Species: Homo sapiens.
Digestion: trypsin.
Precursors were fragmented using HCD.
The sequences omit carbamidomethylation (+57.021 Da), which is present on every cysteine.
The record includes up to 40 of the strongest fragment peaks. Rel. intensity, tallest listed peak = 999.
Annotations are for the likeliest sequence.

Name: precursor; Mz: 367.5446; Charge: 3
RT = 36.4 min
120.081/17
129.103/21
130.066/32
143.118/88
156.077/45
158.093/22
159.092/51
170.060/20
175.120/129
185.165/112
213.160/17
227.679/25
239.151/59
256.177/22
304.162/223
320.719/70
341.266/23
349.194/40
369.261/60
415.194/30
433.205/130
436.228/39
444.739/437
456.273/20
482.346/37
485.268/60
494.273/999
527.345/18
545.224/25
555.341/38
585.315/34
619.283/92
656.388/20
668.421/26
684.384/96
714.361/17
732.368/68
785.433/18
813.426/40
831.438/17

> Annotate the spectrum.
{"158.093": "y(1)-NH3", "159.092": "imm. W", "175.120": "y(1)", "185.165": "a(2)", "213.160": "b(2)", "256.177": "internal VR", "304.162": "y(2)", "341.266": "a(3)", "369.261": "b(3)", "415.194": "y(3)-H2O", "433.205": "y(3)", "436.228": "y(6)-NH3 2+", "444.739": "y(6) 2+", "456.273": "internal RIW", "482.346": "b(4)", "485.268": "y(7)-H2O 2+", "494.273": "y(7) 2+", "555.341": "internal VRIW", "585.315": "internal RIWE", "619.283": "y(4)", "668.421": "b(5)", "714.361": "y(5)-H2O", "732.368": "y(5)"}

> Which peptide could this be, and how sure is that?
LVRIWEER (confidence 99%)